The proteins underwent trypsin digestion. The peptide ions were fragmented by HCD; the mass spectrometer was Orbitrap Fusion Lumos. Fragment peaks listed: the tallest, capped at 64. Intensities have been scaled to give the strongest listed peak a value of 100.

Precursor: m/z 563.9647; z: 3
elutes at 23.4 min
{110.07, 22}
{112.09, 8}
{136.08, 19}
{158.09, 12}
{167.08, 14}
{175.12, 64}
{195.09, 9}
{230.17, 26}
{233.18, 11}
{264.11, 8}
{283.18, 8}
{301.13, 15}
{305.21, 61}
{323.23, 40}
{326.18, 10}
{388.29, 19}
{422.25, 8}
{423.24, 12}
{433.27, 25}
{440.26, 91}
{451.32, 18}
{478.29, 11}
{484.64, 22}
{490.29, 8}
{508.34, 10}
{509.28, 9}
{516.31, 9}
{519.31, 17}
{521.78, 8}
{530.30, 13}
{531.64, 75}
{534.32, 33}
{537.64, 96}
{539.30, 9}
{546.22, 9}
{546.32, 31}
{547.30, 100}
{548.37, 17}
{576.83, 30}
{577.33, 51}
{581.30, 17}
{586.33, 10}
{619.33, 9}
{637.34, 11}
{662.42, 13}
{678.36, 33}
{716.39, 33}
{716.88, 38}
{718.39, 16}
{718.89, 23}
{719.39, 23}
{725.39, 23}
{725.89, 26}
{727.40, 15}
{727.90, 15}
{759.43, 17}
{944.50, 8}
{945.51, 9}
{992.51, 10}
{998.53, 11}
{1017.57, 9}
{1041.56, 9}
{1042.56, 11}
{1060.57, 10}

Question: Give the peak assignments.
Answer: imm(R-NH3) = 112.09, y1-NH3 = 158.09, y1 = 175.12, intact tag = 305.21, y3-NH3 = 326.18, y4-H2O = 422.25, y4-NH3 = 423.24, b1 = 433.27, y4 = 440.26, b6^2+ = 478.29, y5-H3PO4 = 509.28, b2-H2O = 516.31, b2 = 534.32, b8-H3PO4^2+ = 576.83, y6-H3PO4 = 637.34

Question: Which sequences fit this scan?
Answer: (+304.21)-QTPPARQS(+79.97)PPAR
Confidence: almost certain